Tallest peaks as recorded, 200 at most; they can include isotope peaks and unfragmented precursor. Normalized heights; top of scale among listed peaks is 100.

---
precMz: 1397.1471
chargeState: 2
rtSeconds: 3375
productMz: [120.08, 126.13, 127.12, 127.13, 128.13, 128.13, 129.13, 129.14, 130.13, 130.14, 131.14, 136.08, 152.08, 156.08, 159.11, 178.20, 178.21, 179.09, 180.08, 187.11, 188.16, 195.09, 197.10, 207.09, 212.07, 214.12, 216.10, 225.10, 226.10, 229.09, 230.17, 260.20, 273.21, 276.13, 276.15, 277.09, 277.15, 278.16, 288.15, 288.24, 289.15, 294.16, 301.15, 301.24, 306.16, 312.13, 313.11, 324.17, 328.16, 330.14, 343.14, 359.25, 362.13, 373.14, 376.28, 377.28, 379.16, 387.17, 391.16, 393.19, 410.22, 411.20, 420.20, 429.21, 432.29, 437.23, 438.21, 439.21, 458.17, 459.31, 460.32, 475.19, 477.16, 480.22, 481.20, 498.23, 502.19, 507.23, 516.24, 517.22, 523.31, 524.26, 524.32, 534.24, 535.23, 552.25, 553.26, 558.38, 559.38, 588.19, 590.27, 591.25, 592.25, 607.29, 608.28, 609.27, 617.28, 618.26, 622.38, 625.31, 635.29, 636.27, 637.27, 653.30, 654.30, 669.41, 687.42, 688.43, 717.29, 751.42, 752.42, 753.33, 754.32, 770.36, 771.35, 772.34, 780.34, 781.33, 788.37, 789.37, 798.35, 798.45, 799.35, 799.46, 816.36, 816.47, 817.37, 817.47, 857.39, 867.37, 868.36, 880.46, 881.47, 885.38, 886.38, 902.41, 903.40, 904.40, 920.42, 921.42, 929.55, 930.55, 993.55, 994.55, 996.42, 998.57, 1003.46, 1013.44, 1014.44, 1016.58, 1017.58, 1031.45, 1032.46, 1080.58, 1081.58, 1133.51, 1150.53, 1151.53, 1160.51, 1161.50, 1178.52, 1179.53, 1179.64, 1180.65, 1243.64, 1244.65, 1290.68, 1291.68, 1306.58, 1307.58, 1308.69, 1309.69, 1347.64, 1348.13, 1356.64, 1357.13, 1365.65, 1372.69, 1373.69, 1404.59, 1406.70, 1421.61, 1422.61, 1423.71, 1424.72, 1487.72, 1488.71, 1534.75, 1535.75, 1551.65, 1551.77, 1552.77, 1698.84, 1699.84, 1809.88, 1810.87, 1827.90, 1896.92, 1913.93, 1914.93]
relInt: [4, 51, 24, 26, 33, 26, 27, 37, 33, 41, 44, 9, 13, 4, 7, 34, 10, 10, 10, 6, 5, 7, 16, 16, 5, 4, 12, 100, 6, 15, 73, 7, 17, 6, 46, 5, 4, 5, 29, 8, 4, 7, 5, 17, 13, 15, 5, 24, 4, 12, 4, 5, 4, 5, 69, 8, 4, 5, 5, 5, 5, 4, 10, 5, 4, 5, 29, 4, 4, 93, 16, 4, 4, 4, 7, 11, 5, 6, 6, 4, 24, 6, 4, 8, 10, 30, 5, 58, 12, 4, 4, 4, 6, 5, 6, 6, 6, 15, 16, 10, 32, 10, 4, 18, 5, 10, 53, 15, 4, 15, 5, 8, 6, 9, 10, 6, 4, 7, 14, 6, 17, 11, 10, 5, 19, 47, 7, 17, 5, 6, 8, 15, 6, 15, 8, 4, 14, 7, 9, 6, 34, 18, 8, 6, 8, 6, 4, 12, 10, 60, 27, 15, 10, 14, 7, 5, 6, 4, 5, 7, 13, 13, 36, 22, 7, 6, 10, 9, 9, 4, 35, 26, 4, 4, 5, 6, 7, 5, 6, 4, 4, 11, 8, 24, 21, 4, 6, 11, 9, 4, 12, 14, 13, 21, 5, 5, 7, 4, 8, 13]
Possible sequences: {"HSVNNTYSQFQDEYSLEEVM[+15.9949]K[+229.1629]": "99%"}
PTMs: oxidation on M20 and a TMT 6/10/11-plex tag on K21
Molecular formula: C118[13C]4H182N29[15N]O43S
Explained intensity: 74%
Bonds covered: 19 of 20
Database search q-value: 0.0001
From protein: Sterol carrier protein 2 (Scp2, P32020)
Precursor neutral mass: 2792.280 Da
Explained peaks: {"120.08": "Imm-F", "126.13": "tag reporter", "127.12": "tag reporter", "127.13": "tag reporter", "128.13": "tag reporter", "128.13": "tag reporter", "129.13": "tag reporter", "129.14": "tag reporter", "130.13": "tag reporter", "130.14": "tag reporter", "131.14": "tag reporter", "136.08": "Imm-Y", "197.10": "a2", "207.09": "b2-H2O", "225.10": "b2", "226.10": "b2 13C", "230.17": "cleaved tag", "301.15": "internal SVN", "306.16": "b3-H2O", "312.13": "internal NNT-H2O", "324.17": "b3", "328.16": "internal VNN", "330.14": "internal NNT", "359.25": "y1-NH3", "373.14": "internal QDE", "376.28": "y1", "377.28": "y1 13C", "379.16": "internal NTY", "391.16": "internal FQD", "410.22": "a4", "420.20": "b4-H2O", "429.21": "internal VNNT", "438.21": "b4", "439.21": "b4 13C", "459.31": "y2-CH4SO", "460.32": "y2-CH4SO 13C", "523.31": "y2", "524.26": "a5", "524.32": "y2 13C", "534.24": "b5-H2O", "535.23": "b5-NH3", "552.25": "b5", "553.26": "b5 13C", "558.38": "y3-CH4SO", "559.38": "y3-CH4SO 13C", "622.38": "y3", "625.31": "a6", "635.29": "b6-H2O", "636.27": "b6-NH3", "637.27": "b6-NH3 13C", "653.30": "b6", "654.30": "b6 13C", "687.42": "y4-CH4SO", "688.43": "y4-CH4SO 13C", "751.42": "y4", "752.42": "y4 13C", "788.37": "a7", "789.37": "a7 13C", "798.35": "b7-H2O", "816.36": "b7", "816.47": "y5-CH4SO", "817.37": "b7 13C", "817.47": "y5-CH4SO 13C", "880.46": "y5", "881.47": "y5 13C", "885.38": "b8-H2O", "886.38": "b8-H2O 13C", "903.40": "b8", "904.40": "b8 13C", "929.55": "y6-CH4SO", "930.55": "y6-CH4SO 13C", "993.55": "y6", "994.55": "y6 13C", "1003.46": "a9", "1013.44": "b9-H2O", "1016.58": "y7-CH4SO", "1017.58": "y7-CH4SO 13C", "1031.45": "b9", "1032.46": "b9 13C", "1080.58": "y7", "1081.58": "y7 13C", "1150.53": "a10", "1151.53": "a10 13C", "1160.51": "b10-H2O", "1161.50": "b10-NH3", "1178.52": "b10", "1179.53": "b10 13C", "1179.64": "y8-CH4SO", "1180.65": "y8-CH4SO 13C", "1243.64": "y8", "1244.65": "y8 13C", "1306.58": "b11", "1307.58": "b11 13C", "1308.69": "y9-CH4SO", "1309.69": "y9-CH4SO 13C", "1372.69": "y9", "1373.69": "y9 13C", "1404.59": "b12-NH3", "1421.61": "b12", "1422.61": "b12 13C", "1423.71": "y10-CH4SO", "1424.72": "y10-CH4SO 13C", "1487.72": "y10", "1488.71": "y10 13C", "1551.77": "y11-CH4SO", "1552.77": "y11-CH4SO 13C", "1698.84": "y12-CH4SO", "1699.84": "y12-CH4SO 13C", "1913.93": "y14-CH4SO", "1914.93": "y14-CH4SO 13C"}

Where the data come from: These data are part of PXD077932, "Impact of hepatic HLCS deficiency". The sample was prepared from Mus musculus. Recorded for this sample: run type: fraction series; material: liver; genotype: Hlcs floxed; time: 24 h fasted; tmt mix: eGFP-injected control and iCre-injected Hlcs liver knockout; fraction: 10. Digested with trypsin. Recorded with HCD fragmentation (instrument: Orbitrap Fusion Lumos).